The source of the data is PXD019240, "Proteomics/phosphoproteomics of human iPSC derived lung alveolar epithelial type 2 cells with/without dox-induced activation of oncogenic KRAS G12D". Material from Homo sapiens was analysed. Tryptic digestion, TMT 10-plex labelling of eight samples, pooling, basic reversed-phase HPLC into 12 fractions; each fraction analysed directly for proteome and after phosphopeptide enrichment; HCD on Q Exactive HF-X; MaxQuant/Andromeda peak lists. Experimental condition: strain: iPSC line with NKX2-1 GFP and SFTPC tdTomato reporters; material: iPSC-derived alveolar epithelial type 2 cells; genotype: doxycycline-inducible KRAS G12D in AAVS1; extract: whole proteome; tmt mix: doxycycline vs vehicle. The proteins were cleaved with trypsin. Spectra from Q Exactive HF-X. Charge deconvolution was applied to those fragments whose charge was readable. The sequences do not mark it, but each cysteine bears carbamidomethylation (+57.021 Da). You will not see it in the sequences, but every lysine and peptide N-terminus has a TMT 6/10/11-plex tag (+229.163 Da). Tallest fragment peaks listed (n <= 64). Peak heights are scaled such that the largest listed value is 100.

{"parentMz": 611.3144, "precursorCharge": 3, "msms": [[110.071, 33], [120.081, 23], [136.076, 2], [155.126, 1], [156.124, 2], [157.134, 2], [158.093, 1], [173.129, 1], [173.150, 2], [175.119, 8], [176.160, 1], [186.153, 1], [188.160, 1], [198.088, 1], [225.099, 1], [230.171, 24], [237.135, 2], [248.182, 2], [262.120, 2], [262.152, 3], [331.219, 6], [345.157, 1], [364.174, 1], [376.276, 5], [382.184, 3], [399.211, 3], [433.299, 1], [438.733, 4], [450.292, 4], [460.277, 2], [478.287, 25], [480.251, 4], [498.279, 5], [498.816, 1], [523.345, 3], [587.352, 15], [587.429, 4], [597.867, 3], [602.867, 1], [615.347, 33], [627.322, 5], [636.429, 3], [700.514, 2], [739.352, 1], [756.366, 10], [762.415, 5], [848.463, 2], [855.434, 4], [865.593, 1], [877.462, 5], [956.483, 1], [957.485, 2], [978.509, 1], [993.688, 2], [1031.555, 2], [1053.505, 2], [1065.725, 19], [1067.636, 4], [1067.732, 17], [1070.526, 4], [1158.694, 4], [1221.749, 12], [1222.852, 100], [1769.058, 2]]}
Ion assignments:
* 175.119 = y1
* 262.152 = y2
* 399.211 = y3
* 498.279 = y4
* 627.322 = y5
* 756.366 = y6
* 855.434 = y7
* 956.483 = y8
* 1070.526 = y9
* 331.219 = b1
* 478.287 = b2
* 615.347 = b3
* 762.415 = b4
* 438.733 = b5++
* 158.093 = y1-NH3
* 382.184 = y3-NH3
* 1053.505 = y9-NH3
* 460.277 = b2-H2O
* 480.251 = b6-H2O++
* 450.292 = a2
* 587.352 = a3
* 225.099 = internal HS
* 237.135 = internal VH
* 262.120 = internal FN
* 110.071 = H immonium
* 120.081 = F immonium
* 230.171 = intact tag
Matches:
* TFHFNTVEEVHSR - 99%
Monoisotopic mass: 1830.9216 Da
Precursor error: -0.1 ppm
Matched intensity: 52%
Bonds covered: 12 of 12
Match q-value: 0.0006
Taxon: Homo sapiens